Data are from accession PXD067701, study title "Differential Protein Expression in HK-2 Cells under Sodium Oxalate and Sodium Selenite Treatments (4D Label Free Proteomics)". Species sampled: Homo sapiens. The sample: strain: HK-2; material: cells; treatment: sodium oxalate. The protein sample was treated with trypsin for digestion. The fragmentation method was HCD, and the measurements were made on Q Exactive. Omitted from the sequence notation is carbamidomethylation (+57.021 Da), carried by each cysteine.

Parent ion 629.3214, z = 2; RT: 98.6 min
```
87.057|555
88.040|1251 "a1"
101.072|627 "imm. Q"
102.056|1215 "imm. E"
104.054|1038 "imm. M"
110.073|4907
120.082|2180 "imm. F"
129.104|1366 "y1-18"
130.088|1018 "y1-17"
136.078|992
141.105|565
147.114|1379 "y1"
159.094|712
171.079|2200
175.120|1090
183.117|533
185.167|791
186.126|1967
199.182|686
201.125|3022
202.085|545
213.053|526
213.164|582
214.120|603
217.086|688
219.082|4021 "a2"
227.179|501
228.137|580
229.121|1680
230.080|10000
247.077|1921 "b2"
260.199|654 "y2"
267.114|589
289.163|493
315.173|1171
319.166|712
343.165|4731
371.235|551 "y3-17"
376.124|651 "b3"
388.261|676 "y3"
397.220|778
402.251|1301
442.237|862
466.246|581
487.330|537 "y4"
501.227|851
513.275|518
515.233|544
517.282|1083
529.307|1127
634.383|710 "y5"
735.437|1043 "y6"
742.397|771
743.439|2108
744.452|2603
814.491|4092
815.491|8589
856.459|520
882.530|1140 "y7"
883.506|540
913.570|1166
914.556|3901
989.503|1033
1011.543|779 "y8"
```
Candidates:
#1 DMEFTFVQLK (prob. 0.98)
Formula: C58H88N12O17S | Theoretical neutral mass: 1256.6111 Da | Precursor mass error: +13.6 ppm | Intensity explained: 23% | Bond coverage: 8 of 9 | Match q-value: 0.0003 | Organism: Homo sapiens | Measured neutral mass: 1256.628 Da